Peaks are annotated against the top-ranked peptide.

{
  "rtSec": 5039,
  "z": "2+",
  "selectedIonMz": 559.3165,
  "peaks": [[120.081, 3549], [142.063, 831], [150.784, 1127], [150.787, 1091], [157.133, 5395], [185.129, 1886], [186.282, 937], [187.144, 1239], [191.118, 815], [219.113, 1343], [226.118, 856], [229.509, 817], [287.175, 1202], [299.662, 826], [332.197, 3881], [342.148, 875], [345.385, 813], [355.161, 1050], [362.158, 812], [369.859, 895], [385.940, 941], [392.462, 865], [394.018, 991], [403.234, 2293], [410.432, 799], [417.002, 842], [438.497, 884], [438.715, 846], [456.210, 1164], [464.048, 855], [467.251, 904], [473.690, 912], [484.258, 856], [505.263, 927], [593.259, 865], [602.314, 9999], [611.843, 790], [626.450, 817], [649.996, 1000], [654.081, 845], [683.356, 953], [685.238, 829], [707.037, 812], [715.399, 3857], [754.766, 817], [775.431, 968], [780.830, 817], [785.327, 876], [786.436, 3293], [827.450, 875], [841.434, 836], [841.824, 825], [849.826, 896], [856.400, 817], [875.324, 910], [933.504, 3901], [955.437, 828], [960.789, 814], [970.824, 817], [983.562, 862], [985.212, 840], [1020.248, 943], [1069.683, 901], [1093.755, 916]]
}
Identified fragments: 505.263: y4; 602.314: y5 +P; 715.399: y6 +L; 786.436: y7 +A; 933.504: y8 +F; 467.251: y8²⁺; 185.129: b2 +AL; 332.197: b3 +F; 403.234: b4 +A; 157.133: a2; 191.118: internal FA-CO; 219.113: internal FA; 226.118: internal PQ; 355.161: internal PQE; 456.210: internal PQET; 120.081: imm(F)
Best match: ALFALPQETK (prob. 99%)
Modified residues: none
Elemental formula: C52H84N12O15
Precursor mass error: +0.5 ppm
Matched intensity: 51%
Bond coverage: 5 of 9
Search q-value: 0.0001
Precursor neutral mass: 1116.618 Da

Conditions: The sample analysed here came from Chlamydomonas reinhardtii. Recorded for this sample: material: soluble secretome of mating gametes; extract: SDS-PAGE gel slice, tryptic digest. Digestion of the proteins employed trypsin. MS used: Orbitrap Fusion.